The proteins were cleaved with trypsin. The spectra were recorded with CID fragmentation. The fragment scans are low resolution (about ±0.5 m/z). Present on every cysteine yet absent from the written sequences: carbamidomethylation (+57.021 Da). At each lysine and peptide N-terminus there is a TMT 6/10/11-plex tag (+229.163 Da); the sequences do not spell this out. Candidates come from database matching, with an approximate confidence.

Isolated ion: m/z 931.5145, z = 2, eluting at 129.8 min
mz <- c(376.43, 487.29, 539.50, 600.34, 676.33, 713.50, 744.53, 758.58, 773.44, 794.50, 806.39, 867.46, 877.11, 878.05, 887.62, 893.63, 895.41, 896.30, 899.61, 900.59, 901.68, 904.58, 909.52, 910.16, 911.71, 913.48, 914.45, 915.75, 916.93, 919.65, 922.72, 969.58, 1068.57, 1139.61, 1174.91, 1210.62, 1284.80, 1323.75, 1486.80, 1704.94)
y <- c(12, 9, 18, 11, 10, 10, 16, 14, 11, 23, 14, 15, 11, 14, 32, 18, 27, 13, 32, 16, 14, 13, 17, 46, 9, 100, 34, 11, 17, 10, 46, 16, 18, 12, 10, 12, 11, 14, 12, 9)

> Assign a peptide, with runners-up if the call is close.
SNFNNYVAAIYK
Estimated probability: 0.99
Close rivals: none

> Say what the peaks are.
376.43 -> y_1; 539.50 -> y_2; 794.50 -> y_5; 893.63 -> y_6; 1284.80 -> y_9; 773.44 -> y_11^2; 806.39 -> b_5; 969.58 -> b_6; 1068.57 -> b_7; 1139.61 -> b_8; 1210.62 -> b_9; 1323.75 -> b_10; 1486.80 -> b_11; 922.72 -> parent-H2O^2

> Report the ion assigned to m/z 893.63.
mz=893.63; ion=y_6; description=the last 6 residues (VAAIYK), charge 1+

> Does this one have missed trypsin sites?
No missed sites.

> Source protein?
Phospholipid phosphatase 2 (Plpp2, Q9DAX2), residues 86 to 97.